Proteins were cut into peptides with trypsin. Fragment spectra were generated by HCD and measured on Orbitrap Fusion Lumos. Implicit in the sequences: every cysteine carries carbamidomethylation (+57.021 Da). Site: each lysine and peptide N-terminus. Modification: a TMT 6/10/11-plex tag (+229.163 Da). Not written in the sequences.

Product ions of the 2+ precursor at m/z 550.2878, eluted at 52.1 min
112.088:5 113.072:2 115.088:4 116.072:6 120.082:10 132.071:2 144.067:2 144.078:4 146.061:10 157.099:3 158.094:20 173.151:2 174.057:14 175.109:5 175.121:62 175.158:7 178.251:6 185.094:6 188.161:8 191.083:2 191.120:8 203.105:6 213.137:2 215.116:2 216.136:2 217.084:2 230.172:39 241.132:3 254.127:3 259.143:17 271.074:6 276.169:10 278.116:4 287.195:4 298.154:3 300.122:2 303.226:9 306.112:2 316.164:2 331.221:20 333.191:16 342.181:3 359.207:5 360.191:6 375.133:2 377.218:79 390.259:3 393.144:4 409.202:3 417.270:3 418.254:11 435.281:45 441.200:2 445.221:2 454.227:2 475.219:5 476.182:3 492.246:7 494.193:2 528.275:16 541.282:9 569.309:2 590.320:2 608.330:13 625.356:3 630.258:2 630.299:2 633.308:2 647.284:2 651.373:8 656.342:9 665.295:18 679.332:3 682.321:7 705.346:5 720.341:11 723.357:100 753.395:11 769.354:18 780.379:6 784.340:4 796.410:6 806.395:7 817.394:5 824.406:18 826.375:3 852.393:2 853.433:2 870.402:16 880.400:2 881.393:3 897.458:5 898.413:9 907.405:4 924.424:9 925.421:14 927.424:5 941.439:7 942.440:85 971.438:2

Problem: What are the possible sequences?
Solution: TSW(kyn)DTTR (very likely, 90%)

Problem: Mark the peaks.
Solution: b4 at 723.357, y3 at 377.218, y1 at 175.121, tag ion at 230.172, y1-NH3 at 158.094, b1 at 331.221, b5 at 824.406, y6 at 769.354, y5-NH3 at 665.295, y2-NH3 at 259.143, b3 at 608.330, b2 at 418.254, y2 at 276.169, a1 at 303.226, parent-H2O²⁺ at 541.282, b5-H2O at 806.395, y4 at 492.246, y5 at 682.321, internal-TT at 203.105, a5 at 796.410, internal-TT-H2O at 185.094, y3-NH3 at 360.191, y3-H2O at 359.207, b4-H2O at 705.346, immonium R-NH3 at 112.088, y4-NH3 at 475.219, internal-TT-CO at 175.109, internal-SW(kyn) at 278.116, internal-SW(kyn)D at 393.144, a2 at 390.259, internal-SW(kyn)D-H2O at 375.133, internal-W(kyn)D at 306.112, b3-H2O at 590.320, internal-SW(kyn)DT at 494.193, internal-DT at 217.084

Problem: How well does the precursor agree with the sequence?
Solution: The mass error is +9.3 ppm, as the calculated m/z is 550.2827.

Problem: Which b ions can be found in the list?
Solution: b1, b2, b3, b4 and b5.

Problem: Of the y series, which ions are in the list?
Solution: y1, y2, y3, y4, y5 and y6.

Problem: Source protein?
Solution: Extracellular solute-binding protein family 5 (Dhaf_0337, B8G0Y5), residues 63 to 69.